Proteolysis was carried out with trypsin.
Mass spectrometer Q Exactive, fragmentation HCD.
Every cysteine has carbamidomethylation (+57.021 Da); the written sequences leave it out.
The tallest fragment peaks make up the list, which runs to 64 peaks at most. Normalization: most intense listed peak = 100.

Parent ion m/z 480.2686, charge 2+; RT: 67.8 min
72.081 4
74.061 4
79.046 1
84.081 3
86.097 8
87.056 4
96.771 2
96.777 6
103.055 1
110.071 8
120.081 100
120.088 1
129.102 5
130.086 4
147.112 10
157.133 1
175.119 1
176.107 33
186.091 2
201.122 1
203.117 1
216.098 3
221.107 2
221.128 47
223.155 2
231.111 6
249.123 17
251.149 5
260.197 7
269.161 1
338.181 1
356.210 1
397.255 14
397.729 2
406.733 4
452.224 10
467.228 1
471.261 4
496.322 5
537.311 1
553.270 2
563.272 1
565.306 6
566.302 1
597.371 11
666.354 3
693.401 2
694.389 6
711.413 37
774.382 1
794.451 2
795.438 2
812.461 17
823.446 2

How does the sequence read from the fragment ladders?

The precursor, m/z 480.2686 with charge state 2+, has neutral mass 958.523 Da.

y ions, from the C-terminus, starting at water plus a proton (19.018):
y1 147.112: +128.094 = K
y2 260.197: +113.085 = L/I
y3 397.255: +137.058 = H
y4 496.322: +99.067 = V
y5 597.371: +101.049 = T
y6 711.413: +114.042 = N
y7 812.461: +101.048 = T
MH+ - last y ion: 147.07 = F

With a calculated mass of 958.524 Da, FTNTVHIK is the matched peptide. The ladders do not distinguish L from I.

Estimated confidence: 0.99
Fragment ions:
72.081	imm(V)
74.061	imm(T)
84.081	imm(K-NH3)
86.097	imm(L/I)
87.056	imm(N)
110.071	imm(H)
120.081	imm(F)
129.102	y1-H2O
130.086	y1-NH3
147.112	y1
201.122	int(TV)
216.098	int(TN)
221.128	a2
223.155	int(HI-CO)
231.111	b2-H2O
249.123	b2
251.149	int(HI)
260.197	y2
338.181	int(TVH)
356.210	y6++
397.255	y3
397.729	y7-H2O++
406.733	y7++
452.224	int(NTVH)
471.261	precursor-H2O++
496.322	y4
597.371	y5
693.401	y6-H2O
694.389	y6-NH3
711.413	y6
794.451	y7-H2O
795.438	y7-NH3
812.461	y7